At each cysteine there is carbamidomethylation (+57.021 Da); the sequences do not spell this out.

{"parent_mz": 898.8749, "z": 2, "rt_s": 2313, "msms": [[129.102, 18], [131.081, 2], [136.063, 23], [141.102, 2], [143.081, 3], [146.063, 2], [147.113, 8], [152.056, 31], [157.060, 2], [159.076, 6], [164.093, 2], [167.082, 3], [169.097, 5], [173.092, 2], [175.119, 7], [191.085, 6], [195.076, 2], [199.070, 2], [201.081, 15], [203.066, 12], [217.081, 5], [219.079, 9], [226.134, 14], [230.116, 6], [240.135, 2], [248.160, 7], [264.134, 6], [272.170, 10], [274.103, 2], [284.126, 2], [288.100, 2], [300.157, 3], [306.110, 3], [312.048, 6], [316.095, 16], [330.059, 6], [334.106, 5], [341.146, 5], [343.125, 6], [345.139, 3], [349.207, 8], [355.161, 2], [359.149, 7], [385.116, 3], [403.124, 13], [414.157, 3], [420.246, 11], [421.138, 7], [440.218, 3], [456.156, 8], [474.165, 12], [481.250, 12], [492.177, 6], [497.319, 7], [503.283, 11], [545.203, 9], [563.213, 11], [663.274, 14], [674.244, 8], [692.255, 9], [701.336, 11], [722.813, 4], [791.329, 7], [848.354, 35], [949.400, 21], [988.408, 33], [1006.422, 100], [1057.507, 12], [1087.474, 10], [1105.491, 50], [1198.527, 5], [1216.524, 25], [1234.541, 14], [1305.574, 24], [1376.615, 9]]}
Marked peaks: 147.113 (y1) | 248.160 (y2) | 349.207 (y3) | 420.246 (y4) | 663.274 (y5) | 1105.491 (y10) | 1234.541 (y11) | 1305.574 (y12) | 1376.615 (y13) | 203.066 (b2) | 334.106 (b3) | 421.138 (b4) | 492.177 (b5) | 563.213 (b6) | 692.255 (b7) | 791.329 (b8) | 848.354 (b9) | 949.400 (b10) | 1006.422 (b11) | 129.102 (y1-H2O) | 1087.474 (y10-H2O) | 1216.524 (y11-H2O) | 316.095 (b3-H2O) | 403.124 (b4-H2O) | 474.165 (b5-H2O) | 545.203 (b6-H2O) | 674.244 (b7-H2O) | 988.408 (b11-H2O) | 306.110 (a3) | 131.081 (internal SA-CO) | 143.081 (internal AA) | 159.076 (internal SA) | 173.092 (internal AT) | 191.085 (internal SM-CO) | 219.079 (internal SM) | 230.116 (internal SAA) | 300.157 (internal AEV)
Top hit: DSMSAAEVGTGQY(+79.97)ATTK (0.99)
Modifications: phosphorylation on Y13
Mass error: +0.9 ppm
Intensity explained: 68%
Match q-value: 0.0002
Precursor neutral mass: 1795.735 Da
Order not shown by the fragments: D1-S2

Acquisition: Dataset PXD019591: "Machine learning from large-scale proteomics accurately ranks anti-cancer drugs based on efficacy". The material is from Homo sapiens. Recorded for this sample: material: cancer cell line. Proteolysis was carried out with trypsin. Analysis was carried out on Q Exactive Plus.